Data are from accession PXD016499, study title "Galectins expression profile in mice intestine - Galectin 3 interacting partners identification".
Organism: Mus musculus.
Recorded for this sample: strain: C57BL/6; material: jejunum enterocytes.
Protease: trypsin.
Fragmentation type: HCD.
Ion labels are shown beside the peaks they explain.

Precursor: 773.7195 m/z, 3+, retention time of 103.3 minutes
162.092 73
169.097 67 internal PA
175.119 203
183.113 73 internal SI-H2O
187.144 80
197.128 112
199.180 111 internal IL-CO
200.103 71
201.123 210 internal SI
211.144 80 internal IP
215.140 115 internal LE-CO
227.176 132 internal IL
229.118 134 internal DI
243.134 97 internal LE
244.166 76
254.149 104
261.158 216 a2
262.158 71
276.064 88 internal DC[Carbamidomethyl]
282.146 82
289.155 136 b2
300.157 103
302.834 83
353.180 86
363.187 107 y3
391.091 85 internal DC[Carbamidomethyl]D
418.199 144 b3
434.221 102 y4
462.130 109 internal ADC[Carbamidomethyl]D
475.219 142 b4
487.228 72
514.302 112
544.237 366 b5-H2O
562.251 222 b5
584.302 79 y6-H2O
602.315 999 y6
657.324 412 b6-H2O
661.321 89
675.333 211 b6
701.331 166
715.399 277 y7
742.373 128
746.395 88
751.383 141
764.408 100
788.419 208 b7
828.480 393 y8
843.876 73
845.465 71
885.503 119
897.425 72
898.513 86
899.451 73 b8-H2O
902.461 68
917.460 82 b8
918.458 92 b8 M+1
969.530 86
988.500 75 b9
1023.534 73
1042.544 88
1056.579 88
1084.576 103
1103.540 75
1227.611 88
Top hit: [Delta:H(2)C(2)]-VYEGSILEADC[Carbamidomethyl]DILIPAASEK
Confidence: probable, 90%
Precursor mass error: +0.6 ppm
Intensity explained: 64%
Cleavages seen: 13 of 20
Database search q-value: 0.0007
From protein: Glutamate dehydrogenase 1, mitochondrial (Glud1, P26443)
Organism: Mus musculus
Observed mass: 2318.137 Da